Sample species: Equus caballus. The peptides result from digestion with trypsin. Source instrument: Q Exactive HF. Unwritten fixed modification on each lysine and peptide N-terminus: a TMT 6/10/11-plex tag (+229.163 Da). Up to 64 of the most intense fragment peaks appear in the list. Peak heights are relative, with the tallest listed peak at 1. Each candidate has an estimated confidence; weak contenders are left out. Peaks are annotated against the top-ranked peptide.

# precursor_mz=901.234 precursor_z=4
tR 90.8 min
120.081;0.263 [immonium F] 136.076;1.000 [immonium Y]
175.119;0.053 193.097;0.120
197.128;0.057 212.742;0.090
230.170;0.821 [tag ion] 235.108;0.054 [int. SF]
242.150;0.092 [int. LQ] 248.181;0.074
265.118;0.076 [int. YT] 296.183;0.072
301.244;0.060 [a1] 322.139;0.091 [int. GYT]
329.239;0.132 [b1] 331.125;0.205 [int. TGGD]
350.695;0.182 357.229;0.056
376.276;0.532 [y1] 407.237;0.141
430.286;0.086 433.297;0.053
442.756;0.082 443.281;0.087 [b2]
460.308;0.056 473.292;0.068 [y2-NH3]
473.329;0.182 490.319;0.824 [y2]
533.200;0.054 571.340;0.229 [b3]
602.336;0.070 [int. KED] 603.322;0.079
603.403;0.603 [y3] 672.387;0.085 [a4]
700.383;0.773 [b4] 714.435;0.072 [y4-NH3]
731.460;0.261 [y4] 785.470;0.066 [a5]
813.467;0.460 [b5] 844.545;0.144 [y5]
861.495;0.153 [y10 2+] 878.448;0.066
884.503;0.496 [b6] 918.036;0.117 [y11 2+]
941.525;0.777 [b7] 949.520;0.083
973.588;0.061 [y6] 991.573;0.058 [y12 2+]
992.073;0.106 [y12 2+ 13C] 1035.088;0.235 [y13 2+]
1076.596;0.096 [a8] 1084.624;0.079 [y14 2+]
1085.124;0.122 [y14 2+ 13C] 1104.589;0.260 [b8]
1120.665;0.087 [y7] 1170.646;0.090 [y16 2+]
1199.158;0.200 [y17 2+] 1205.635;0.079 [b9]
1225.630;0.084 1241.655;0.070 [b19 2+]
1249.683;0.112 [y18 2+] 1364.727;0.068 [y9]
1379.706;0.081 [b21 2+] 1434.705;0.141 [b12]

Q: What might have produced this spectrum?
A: VNQELAGYTGGDVSFIKEDFELQLNK (almost certain)

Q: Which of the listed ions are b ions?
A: b1, b2, b3, b4, b5, b6, b7, b8, b9, b12, b19 and b21.